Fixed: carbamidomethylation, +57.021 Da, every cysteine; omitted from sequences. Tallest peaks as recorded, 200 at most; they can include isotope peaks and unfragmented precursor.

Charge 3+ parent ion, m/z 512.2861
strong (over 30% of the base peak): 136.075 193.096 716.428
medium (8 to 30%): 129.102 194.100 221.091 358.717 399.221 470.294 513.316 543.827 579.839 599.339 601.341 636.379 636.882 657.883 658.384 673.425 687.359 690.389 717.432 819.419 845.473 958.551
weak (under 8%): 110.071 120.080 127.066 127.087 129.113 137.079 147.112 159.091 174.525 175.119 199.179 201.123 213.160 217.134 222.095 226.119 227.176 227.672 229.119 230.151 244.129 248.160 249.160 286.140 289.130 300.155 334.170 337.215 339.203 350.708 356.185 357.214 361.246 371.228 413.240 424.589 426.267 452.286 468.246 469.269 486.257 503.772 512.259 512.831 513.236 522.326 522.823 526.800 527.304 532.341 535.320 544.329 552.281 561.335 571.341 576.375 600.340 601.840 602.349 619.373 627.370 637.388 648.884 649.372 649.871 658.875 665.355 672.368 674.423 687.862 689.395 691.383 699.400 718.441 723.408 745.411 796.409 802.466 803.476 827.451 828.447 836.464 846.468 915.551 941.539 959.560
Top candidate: GYLDKLEPSK(carb)ITK (highly likely, 90%)
Formula: C69H115N17O22
Monoisotopic mass: 1533.8403 Da
Precursor mass error: -2.5 ppm
Intensity explained: 59%
Bond coverage: 11 of 12
Species: Homo sapiens
Assignments: 193.096 (a_2+), 136.075 (Imm-Y), 716.428 (y_6+), 129.102 (y_1-H2O+), 221.091 (b_2+), 657.883 (y_11++), 658.384 (y_11++ 13C), 358.717 (y_6++), 717.432 (y_6+ 13C), 194.100 (a_2+ 13C), 958.551 (y_8+), 543.827 (y_9++), 470.294 (internal-LDKL), 845.473 (y_7+), 601.341 (y_10++), 819.419 (b_7+), 244.129 (internal-DK), 248.160 (y_2+), 357.214 (internal-LDK), 649.372 (y_11-NH3++), 699.400 (y_6-NH3+), 601.840 (y_10++ 13C), 486.257 (internal-DKLE), 147.112 (y_1+), 959.560 (y_8+ 13C), 201.123 (internal-LD-CO), 619.373 (y_5+), 137.079 (Imm-Y 13C), 544.329 (y_9++ 13C), 229.119 (internal-LD), 535.320 (y_9-NH3++), 649.871 (y_11-NH3++ 13C), 371.228 (internal-KLE), 672.368 (b_6-H2O+), 648.884 (y_11-H2O++), 718.441 (y_6+ 13C2), 827.451 (y_7-H2O+), 361.246 (y_3+), 532.341 (y_4+), 941.539 (y_8-NH3+), 222.095 (b_2+ 13C), 334.170 (b_3+), 230.151 (y_2-H2O+), 828.447 (y_7-H2O+ 13C)

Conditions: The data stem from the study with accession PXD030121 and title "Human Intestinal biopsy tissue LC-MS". This sample is of Homo sapiens origin. The sample: material: colon biopsy tissue; clinical group: severe ulcerative colitis; treatment: none (no infliximab history). The protease here was trypsin. MS2 spectra: HCD, acquired on Orbitrap Exploris 480.